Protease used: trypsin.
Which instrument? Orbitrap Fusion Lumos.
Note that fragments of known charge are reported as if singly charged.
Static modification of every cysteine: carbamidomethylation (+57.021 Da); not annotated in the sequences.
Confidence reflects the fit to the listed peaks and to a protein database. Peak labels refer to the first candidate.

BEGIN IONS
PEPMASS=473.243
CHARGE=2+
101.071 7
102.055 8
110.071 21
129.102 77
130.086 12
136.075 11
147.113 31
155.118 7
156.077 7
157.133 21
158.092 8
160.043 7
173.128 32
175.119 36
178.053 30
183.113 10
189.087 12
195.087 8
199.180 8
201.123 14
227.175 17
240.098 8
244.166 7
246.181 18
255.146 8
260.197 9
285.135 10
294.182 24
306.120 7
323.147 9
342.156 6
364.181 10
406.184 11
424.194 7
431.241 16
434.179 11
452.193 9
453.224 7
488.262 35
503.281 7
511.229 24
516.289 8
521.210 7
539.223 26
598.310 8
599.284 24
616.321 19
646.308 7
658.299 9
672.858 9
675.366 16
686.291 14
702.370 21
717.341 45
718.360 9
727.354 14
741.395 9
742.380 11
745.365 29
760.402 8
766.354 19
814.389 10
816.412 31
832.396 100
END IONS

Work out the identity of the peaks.
y1 (147.113) | y2 (294.182) | y3 (431.241) | y4 (488.262) | y5 (616.321) | y6 (745.365) | y7 (832.396) | b2 (201.123) | y1-H2O (129.102) | y1-NH3 (130.086) | y6-H2O (727.354) | y6-H2O++ (364.181) | y7-H2O (814.389) | b2-H2O (183.113) | a2 (173.128) | QGH internal (323.147) | GHF internal (342.156) | EQGH internal (452.193) | immonium Q (101.071) | immonium E (102.055) | immonium H (110.071)

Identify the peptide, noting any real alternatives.
1. LSEQGHFK	almost certain, 99%

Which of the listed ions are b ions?
b2.